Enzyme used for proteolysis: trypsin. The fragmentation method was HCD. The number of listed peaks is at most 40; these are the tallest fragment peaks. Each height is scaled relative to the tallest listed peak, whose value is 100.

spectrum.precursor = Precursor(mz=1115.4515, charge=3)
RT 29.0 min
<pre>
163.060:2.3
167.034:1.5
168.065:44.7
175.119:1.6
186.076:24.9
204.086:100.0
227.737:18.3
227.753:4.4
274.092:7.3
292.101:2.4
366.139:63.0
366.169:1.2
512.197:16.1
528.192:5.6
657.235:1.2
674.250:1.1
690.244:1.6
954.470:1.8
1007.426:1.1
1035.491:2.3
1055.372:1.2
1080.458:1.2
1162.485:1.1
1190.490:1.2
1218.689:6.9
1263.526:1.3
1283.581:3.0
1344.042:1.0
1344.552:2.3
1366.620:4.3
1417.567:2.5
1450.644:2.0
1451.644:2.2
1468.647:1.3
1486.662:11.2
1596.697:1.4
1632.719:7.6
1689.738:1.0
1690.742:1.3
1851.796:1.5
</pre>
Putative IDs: none found